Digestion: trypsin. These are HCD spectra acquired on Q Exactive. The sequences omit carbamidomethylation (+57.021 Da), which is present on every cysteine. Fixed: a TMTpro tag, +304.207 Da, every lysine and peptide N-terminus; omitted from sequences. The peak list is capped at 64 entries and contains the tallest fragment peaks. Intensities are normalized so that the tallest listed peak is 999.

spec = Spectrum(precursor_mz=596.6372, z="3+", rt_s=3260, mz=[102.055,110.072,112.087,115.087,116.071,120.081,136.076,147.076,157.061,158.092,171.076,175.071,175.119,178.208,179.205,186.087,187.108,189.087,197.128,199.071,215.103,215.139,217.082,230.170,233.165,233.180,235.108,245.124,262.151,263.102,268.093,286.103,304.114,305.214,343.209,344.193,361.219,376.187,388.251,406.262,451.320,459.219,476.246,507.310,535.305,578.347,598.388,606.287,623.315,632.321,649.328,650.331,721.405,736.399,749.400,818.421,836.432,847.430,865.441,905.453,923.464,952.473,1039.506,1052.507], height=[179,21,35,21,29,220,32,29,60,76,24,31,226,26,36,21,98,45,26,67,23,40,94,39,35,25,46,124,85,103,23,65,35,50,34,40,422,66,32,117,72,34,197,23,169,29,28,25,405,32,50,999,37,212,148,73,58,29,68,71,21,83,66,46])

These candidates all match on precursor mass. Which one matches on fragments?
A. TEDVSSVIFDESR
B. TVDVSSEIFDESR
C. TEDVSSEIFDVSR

TEDVSSEIFDVSR, candidate C.

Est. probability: 99%
Assignments: 650.331 b_3 | 361.219 y_3 | 623.315 y_5 | 175.119 y_1 | 120.081 imm. F | 736.399 y_6 | 476.246 y_4 | 102.055 imm. E | 535.305 b_2 | 749.400 b_4 | 245.124 y_2-NH3 | 406.262 b_1 | 263.102 int(FD) | 187.108 int(VS) | 217.082 int(SE) | 262.151 y_2 | 952.473 y_8 | 158.092 y_1-NH3 | 818.421 b_5-H2O | 905.453 b_6-H2O | 865.441 y_7 | 199.071 int(SE-H2O) | 1039.506 y_9 | 376.187 int(IFD) | 286.103 int(SSE-H2O) | 157.061 int(SS-H2O) | 836.432 b_5 | 305.214 intact tag | 235.108 int(FD-CO) | 1052.507 b_7 | 189.087 int(SE-CO) | 344.193 y_3-NH3 | 721.405 a_4 | 304.114 int(SSE) | 112.087 imm. R-NH3 | 343.209 y_3-H2O | 459.219 y_4-NH3 | 632.321 b_3-H2O | 175.071 int(SS) | 147.076 int(SS-CO) | 847.430 y_7-H2O | 606.287 y_5-NH3 | 215.103 int(DV) | 507.310 a_2 | 923.464 b_6